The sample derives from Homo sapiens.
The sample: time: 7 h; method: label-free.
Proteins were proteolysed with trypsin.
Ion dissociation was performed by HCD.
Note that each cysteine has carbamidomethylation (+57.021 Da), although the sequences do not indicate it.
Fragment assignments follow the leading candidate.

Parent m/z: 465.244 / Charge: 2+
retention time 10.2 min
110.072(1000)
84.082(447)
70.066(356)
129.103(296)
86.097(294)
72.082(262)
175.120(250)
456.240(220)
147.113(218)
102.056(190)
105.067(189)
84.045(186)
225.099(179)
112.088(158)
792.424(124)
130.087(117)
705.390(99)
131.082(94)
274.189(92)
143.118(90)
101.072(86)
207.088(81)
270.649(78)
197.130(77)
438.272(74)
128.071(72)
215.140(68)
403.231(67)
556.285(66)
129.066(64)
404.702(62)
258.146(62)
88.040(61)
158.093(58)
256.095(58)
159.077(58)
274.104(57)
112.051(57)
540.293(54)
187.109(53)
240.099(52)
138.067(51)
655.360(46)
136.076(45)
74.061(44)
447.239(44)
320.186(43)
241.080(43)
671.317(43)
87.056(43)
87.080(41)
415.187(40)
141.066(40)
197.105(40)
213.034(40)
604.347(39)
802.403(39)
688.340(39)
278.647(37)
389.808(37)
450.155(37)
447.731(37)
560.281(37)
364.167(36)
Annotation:
175.120,y1
604.347,y5
705.390,y6
792.424,y7
225.099,b2
158.093,y1-NH3
207.088,b2-H2O
197.105,a2
456.240,p-H2O 2+
74.061,Imm-T
86.097,Imm-L/I
87.056,Imm-N
110.072,Imm-H
112.088,Imm-R-NH3
Interpretation: HSTTLTNR
Chance of being right: 0.99
Close rivals: none
PTMs: none | Theoretical neutral mass: 928.4726 Da | Explained intensity: 37% | Order not fixed by the main ion series: T4-N7